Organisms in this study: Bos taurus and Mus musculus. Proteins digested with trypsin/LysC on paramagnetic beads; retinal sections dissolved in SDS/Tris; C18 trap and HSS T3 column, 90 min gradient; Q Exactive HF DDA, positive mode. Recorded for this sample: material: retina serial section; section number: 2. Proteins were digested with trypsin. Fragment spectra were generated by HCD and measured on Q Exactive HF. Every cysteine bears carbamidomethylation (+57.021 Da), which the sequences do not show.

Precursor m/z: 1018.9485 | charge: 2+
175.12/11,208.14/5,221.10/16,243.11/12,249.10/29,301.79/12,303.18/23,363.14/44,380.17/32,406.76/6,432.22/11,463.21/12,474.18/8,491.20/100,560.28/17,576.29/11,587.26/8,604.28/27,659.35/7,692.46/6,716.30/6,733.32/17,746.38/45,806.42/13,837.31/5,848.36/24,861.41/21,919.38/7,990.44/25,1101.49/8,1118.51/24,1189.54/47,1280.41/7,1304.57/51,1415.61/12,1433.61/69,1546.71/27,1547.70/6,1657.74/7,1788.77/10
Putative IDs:
  (pyro)-QHNQLEDAQEDSVQEGAR, almost certain
Monoisotopic mass: 2035.8831 Da | Matched intensity: 91% | Backbone bonds with an ion: 15 of 17 | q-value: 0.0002 | Protein: Rootletin (Crocc, Q8CJ40) | Taxon: Mus musculus | Precursor neutral mass: 2035.882 Da | Residues the ladder does not order: Q1-H2, G16-A17
Peak assignments:
175.12/11 y1+,208.14/5 n/a,221.10/16 a2+,243.11/12 int NQ,249.10/29 b2+,301.79/12 n/a,303.18/23 y3+,363.14/44 b3+,380.17/32 int HNQ,406.76/6 n/a,432.22/11 y4+,463.21/12 a4+,474.18/8 b4-NH3+,491.20/100 b4+,560.28/17 y5+,576.29/11 a5+,587.26/8 b5-NH3+,604.28/27 b5+,659.35/7 y6+,692.46/6 n/a,716.30/6 b6-NH3+,733.32/17 b6+,746.38/45 y7+,806.42/13 n/a,837.31/5 n/a,848.36/24 b7+,861.41/21 y8+,919.38/7 b8+,990.44/25 y9+,1101.49/8 y10-NH3+,1118.51/24 y10+,1189.54/47 y11+,1280.41/7 n/a,1304.57/51 y12+,1415.61/12 y13-H2O+,1433.61/69 y13+,1546.71/27 y14+,1547.70/6 n/a,1657.74/7 y15-NH3+,1788.77/10 n/a